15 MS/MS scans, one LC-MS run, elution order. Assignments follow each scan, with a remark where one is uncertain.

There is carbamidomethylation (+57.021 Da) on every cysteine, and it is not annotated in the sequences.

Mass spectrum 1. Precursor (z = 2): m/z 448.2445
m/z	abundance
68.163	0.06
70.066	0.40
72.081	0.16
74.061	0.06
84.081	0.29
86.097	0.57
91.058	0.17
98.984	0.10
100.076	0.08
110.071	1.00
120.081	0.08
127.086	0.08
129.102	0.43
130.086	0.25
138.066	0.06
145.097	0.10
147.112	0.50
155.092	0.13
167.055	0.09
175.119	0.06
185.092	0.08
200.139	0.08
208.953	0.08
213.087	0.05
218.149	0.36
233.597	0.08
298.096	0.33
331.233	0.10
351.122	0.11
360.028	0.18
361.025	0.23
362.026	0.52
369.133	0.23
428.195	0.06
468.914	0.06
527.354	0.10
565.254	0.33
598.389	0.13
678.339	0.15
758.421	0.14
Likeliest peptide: HCAPVLAK (near certain, 99%)
Explained intensity: 72%
Assignments: 70.07 imm. P | 72.08 imm. V | 84.08 imm. K-NH3 | 86.10 imm. L/I | 110.07 imm. H | 129.10 y1-H2O | 130.09 y1-NH3 | 147.11 y1 | 200.14 y2-H2O | 218.15 y2 | 233.60 b4 2+ | 298.10 b2 | 331.23 y3 | 351.12 b3-H2O | 369.13 b3 | 428.20 internal-CAPV | 527.35 y5 | 565.25 b5 | 598.39 y6 | 678.34 b6 | 758.42 y7

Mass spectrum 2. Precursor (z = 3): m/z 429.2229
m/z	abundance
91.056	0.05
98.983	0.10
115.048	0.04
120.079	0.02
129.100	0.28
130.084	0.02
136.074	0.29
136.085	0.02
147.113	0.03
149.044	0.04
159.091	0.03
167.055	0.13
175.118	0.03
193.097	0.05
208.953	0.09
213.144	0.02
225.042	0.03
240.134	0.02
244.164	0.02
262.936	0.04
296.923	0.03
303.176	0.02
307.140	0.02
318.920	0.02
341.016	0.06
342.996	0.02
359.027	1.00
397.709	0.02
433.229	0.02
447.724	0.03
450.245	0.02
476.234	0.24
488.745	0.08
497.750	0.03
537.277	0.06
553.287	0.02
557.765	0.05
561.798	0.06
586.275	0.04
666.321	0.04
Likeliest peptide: YKEAKESFQR (near certain, 99%)
Explained intensity: 22%
Assignments: 120.08 imm. F | 136.07 imm. Y | 175.12 y1 | 303.18 y2 | 397.71 y6 2+ | 433.23 y7 2+ | 450.25 y3 | 488.75 y8-H2O 2+ | 497.75 y8 2+ | 537.28 y4 | 553.29 y9-NH3 2+ | 561.80 y9 2+ | 666.32 y5

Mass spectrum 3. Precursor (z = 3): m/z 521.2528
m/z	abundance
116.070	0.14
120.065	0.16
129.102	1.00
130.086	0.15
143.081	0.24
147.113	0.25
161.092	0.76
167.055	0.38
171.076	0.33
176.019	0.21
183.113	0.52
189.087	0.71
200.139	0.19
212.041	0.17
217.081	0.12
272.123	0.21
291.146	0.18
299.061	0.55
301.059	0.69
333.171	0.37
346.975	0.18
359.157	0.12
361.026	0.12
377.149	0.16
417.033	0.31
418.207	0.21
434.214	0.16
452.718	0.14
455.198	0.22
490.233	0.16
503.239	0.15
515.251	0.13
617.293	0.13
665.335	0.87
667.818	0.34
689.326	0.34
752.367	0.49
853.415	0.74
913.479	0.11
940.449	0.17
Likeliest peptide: QVTDAETKPKSPCT (very likely, 90%)
Explained intensity: 12% | Taxon: Homo sapiens
Assignments: 120.07 y1 | 200.14 a2 | 377.15 y3 | 515.25 b5 | 617.29 y11 2+ | 667.82 y12 2+ | 689.33 y6

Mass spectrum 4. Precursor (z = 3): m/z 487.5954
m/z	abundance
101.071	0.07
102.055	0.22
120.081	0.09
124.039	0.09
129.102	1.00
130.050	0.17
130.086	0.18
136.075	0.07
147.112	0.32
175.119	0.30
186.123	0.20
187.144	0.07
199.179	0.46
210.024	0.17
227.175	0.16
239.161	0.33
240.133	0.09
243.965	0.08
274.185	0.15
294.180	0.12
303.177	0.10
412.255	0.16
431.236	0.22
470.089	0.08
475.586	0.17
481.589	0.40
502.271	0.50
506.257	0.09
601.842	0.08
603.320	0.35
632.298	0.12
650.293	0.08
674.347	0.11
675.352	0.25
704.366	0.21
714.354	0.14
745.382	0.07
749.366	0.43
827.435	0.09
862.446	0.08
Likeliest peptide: [Acetyl]-SEKKLETTAQQR (very likely, 90%)
Explained intensity: 32% | Taxon: Homo sapiens
Assignments: 101.07 imm. Q | 102.06 a1 | 130.05 b1 | 175.12 y1 | 303.18 y2 | 431.24 y3 | 481.59 p-H2O 3+ | 502.27 y4 | 601.84 y10 2+ | 603.32 y5 | 704.37 y6

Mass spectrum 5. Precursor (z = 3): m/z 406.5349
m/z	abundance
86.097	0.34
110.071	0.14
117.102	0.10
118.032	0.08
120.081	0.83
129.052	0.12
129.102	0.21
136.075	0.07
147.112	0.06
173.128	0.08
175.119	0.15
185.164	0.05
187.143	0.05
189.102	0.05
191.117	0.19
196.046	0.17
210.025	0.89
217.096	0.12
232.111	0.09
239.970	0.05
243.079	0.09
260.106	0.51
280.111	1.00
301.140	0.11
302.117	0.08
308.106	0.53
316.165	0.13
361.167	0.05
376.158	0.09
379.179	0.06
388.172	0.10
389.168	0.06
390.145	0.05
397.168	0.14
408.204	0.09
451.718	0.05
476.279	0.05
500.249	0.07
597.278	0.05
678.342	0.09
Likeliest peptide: AFPSHSESSIR (near certain, 99%)
Explained intensity: 29%
Assignments: 86.10 imm. L/I | 110.07 imm. H | 120.08 imm. F | 175.12 y1 | 191.12 a2 | 316.17 b3 | 408.20 y7 2+ | 451.72 y8 2+ | 500.25 y9 2+ | 678.34 y6

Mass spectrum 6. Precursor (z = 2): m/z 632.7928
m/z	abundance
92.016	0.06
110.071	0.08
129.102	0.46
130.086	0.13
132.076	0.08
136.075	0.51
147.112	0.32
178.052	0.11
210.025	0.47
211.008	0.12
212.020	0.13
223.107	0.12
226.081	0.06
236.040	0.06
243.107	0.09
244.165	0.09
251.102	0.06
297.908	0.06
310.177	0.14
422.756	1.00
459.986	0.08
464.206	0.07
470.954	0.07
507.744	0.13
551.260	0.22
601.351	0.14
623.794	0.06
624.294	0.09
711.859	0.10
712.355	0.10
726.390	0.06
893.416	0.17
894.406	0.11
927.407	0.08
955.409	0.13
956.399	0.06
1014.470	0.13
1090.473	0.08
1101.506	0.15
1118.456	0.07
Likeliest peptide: TLDDM[Oxidation]ISYYK (toss-up, 60%); alternatively none of these (toss-up, 40%)
Assignments: 129.10 y1-H2O | 130.09 y1-NH3 | 136.08 imm. Y | 147.11 y1 | 310.18 y2 | 623.79 p-H2O 2+ | 927.41 a8 | 955.41 b8 | 1090.47 a9 | 1118.46 b9

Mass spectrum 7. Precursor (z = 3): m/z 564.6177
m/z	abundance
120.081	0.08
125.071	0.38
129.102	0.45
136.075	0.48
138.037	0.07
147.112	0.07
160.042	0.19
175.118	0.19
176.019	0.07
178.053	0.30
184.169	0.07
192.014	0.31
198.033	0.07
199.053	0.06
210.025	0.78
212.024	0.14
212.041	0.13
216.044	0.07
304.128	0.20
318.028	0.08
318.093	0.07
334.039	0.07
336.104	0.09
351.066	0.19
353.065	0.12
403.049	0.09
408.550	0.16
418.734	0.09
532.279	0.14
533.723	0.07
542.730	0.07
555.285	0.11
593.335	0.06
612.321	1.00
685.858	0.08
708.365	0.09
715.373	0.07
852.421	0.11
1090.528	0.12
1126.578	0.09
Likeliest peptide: GTYFPPGKEPKEGER (very likely, 90%)
Explained intensity: 33%
Assignments: 120.08 imm. F | 136.08 imm. Y | 175.12 y1 | 304.13 b3-H2O | 555.29 y10-NH3 2+ | 612.32 y11 2+ | 685.86 y12 2+ | 715.37 y6 | 1126.58 y10

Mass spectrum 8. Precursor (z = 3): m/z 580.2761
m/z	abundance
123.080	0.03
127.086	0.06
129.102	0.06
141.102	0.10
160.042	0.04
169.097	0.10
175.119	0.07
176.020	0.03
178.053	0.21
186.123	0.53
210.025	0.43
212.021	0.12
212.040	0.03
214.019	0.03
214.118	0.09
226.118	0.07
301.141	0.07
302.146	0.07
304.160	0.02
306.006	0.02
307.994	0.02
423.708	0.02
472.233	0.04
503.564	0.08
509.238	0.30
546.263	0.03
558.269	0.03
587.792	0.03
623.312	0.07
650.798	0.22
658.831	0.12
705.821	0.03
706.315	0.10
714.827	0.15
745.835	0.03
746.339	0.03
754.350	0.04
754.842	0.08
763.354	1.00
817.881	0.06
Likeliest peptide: NVPQGETEREYFNR (very likely, 90%)
Explained intensity: 58%
Assignments: 175.12 y1 | 186.12 a2 | 214.12 b2 | 226.12 internal-PQ | 509.24 y12 3+ | 650.80 y10 2+ | 705.82 y11-H2O 2+ | 706.32 y11-NH3 2+ | 714.83 y11 2+ | 754.35 y12-H2O 2+ | 754.84 y12-NH3 2+ | 763.35 y12 2+

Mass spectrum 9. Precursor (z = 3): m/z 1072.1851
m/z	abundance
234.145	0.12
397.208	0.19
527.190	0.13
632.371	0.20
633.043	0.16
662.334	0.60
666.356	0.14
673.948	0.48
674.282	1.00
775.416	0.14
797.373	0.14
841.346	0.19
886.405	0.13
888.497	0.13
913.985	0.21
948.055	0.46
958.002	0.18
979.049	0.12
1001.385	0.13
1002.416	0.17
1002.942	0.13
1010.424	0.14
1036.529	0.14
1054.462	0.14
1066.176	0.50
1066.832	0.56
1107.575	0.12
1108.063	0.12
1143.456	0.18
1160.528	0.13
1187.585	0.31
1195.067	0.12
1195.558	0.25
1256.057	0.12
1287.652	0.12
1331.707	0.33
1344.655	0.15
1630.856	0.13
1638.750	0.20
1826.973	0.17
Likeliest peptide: EMEHNTVCAAGTSPVGEIGEEKILPTSETK (very likely, 90%)
Explained intensity: 42% | Taxon: Homo sapiens
Assignments: 527.19 b4 | 662.33 y6 | 666.36 y12 2+ | 775.42 y7 | 841.35 b7 | 888.50 y8 | 913.99 y17 2+ | 1001.39 b8 | 1036.53 y20 2+ | 1066.18 p-H2O 3+ | 1107.58 y22 2+ | 1143.46 b10 | 1187.59 y23 2+ | 1287.65 y25 2+ | 1331.71 y12 | 1344.66 y26 2+ | 1630.86 y15 | 1826.97 y17

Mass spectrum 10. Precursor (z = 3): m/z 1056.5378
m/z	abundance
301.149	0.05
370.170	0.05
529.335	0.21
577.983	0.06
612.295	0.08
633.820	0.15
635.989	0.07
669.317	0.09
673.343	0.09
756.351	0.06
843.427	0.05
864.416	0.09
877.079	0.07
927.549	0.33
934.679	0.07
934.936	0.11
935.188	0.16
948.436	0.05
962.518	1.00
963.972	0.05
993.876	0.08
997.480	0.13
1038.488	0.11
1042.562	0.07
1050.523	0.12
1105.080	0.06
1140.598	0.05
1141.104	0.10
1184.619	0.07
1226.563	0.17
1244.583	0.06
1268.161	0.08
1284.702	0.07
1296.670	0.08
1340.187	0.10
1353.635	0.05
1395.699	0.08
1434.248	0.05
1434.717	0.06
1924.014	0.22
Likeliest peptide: QATSTSGPASAVADPPSTEKEIDPTSIPTAIK (very likely, 90%)
Explained intensity: 59% | Taxon: Homo sapiens
Assignments: 301.15 b3 | 370.17 b4-H2O | 529.34 y5 | 927.55 y9 | 962.52 y18 2+ | 1050.52 p-H2O 3+ | 1105.08 y21 2+ | 1140.60 y22 2+ | 1141.10 y22 2+ iso1 | 1226.56 b14-H2O | 1244.58 b14 | 1268.16 y25 2+ | 1284.70 y12 | 1296.67 y26 2+ | 1340.19 y27 2+ | 1924.01 y18

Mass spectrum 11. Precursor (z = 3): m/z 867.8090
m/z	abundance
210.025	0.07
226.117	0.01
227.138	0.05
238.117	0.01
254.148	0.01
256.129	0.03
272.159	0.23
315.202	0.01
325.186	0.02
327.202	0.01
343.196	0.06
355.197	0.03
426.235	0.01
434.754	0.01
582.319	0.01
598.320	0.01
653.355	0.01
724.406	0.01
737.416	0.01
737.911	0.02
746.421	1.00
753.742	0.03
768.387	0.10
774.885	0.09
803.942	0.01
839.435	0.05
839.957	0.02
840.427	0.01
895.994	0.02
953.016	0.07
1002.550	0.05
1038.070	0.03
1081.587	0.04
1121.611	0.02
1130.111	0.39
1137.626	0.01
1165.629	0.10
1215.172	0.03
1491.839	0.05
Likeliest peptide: TAVAPSAVNLADPRTPTAPAVNLAGAR (very likely, 90%)
Explained intensity: 83% | Taxon: Homo sapiens
Assignments: 238.12 internal-APS-H2O | 254.15 b3-H2O | 256.13 internal-APS | 272.16 b3 | 315.20 a4 | 325.19 b4-H2O | 327.20 internal-VNL | 343.20 b4 | 355.20 internal-VAPS | 426.24 y9-NH3 2+ | 434.75 y9 2+ | 582.32 internal-PSAVNL | 598.32 b7 | 737.42 y15-H2O 2+ | 737.91 y15-NH3 2+ | 746.42 y15 2+ | 803.94 y16 2+ | 895.99 y18 2+ | 953.02 y19 2+ | 1002.55 y20 2+ | 1038.07 y21 2+ | 1081.59 y22 2+ | 1130.11 y23 2+ | 1137.63 y12 | 1165.63 y24 2+ | 1215.17 y25 2+ | 1491.84 y15

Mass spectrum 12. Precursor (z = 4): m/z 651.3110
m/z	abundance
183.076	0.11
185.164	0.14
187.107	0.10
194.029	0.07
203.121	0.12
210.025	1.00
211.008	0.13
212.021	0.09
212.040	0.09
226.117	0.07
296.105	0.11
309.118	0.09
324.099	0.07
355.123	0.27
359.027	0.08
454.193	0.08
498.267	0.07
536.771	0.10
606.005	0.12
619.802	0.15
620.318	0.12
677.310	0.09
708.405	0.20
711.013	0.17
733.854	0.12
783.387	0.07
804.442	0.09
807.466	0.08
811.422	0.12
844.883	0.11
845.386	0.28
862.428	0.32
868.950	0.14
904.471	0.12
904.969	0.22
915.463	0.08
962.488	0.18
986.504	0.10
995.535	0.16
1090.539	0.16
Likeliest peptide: EAGDVCYADVQKDGVGMVEYLRK (very likely, 90%)
Explained intensity: 27% | Taxon: Homo sapiens
Assignments: 183.08 b2-H2O | 355.12 b4-H2O | 454.19 b5-H2O | 498.27 y8 2+ | 708.41 y5 | 711.01 y18 3+ | 807.47 y6 | 868.95 y15 2+ | 904.47 y16 2+ | 904.97 y16 2+ iso1 | 995.54 y8

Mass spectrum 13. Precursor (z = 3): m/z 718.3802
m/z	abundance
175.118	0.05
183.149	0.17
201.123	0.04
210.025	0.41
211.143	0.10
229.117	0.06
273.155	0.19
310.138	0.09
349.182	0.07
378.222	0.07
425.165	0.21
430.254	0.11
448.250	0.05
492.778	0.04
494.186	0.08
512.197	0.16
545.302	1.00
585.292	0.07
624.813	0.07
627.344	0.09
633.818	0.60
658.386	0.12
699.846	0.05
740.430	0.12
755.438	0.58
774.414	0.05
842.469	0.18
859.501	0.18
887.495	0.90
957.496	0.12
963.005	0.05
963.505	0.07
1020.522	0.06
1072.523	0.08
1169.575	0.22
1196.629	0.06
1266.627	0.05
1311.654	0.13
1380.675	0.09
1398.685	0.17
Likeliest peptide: IDELRLFPPDDSPLPVSSR (near certain, 99%)
Explained intensity: 91%
Assignments: 175.12 y1 | 183.15 internal-PL-CO | 201.12 a2 | 211.14 internal-PL | 229.12 b2 | 273.16 y5 2+ | 310.14 internal-PPD | 349.18 y3 | 378.22 y7 2+ | 425.17 internal-PPDD | 448.25 y4 | 492.78 b8 2+ | 512.20 internal-PPDDS | 545.30 y5 | 585.29 y11 2+ | 624.81 y12-H2O 2+ | 627.34 b5 | 633.82 y12 2+ | 658.39 y6 | 699.85 b12 2+ | 740.43 b6 | 755.44 y7 | 842.47 y8 | 859.50 a7 | 887.50 b7 | 957.50 y9 | 963.01 y17 2+ | 963.51 y17 2+ iso1 | 1020.52 y18 2+ | 1072.52 y10 | 1169.58 y11 | 1196.63 b10 | 1266.63 y12 | 1311.65 b11 | 1380.68 b12-H2O | 1398.69 b12

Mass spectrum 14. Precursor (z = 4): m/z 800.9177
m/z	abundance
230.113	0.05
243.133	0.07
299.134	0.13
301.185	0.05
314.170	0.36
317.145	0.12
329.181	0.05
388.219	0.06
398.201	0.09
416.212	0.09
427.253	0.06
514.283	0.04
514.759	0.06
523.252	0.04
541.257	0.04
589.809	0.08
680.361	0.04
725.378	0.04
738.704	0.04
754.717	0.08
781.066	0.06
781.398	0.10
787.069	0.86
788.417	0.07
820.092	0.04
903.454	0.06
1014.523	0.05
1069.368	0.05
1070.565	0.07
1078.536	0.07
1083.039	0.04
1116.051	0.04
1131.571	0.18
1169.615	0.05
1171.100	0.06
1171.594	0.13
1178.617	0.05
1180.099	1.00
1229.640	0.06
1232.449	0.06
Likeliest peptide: ALELSGTAVPPDLEKLWSDFKDQQKAEGK (very likely, 90%)
Explained intensity: 76%
Assignments: 230.11 internal-GTA | 243.13 internal-LE | 314.17 b3 | 317.15 internal-SGTA | 329.18 internal-KAE | 427.25 b4 | 514.28 b5 | 589.81 y10 2+ | 680.36 internal-PPDLEK | 725.38 b8-H2O | 754.72 y19 3+ | 787.07 y20 3+ | 788.42 y7 | 820.09 y21 3+ | 903.45 y8 | 1014.52 y9-NH3 | 1083.04 y18 2+ | 1131.57 y19 2+ | 1171.10 y20-H2O 2+ | 1171.59 y20-NH3 2+ | 1178.62 y10 | 1180.10 y20 2+ | 1229.64 y21 2+

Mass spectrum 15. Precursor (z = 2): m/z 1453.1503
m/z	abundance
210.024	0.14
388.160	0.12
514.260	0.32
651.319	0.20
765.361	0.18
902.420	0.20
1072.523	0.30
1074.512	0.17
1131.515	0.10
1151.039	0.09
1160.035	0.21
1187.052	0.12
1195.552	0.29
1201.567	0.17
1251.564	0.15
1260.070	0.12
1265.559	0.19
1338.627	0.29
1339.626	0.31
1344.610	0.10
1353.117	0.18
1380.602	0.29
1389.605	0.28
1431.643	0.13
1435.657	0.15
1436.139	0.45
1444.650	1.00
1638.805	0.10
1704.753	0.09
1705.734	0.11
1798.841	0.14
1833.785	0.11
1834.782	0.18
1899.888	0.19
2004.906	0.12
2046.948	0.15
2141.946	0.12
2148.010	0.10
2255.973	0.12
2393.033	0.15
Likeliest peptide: SNWEAGNTFTCSVLHEGLHNHHTEK (very likely, 90%)
Explained intensity: 44%
Assignments: 388.16 b3 | 514.26 y4 | 651.32 y5 | 765.36 y6 | 902.42 y7 | 1072.52 y9 | 1201.57 y10 | 1338.63 y11 | 1339.63 y11 iso1 | 1444.65 p-NH3 2+ | 1704.75 b15 | 1833.79 b16 | 1834.78 b16 iso1

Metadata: The study covers Homo sapiens and Mus musculus. Digestion enzyme: trypsin. Data were collected on Q Exactive.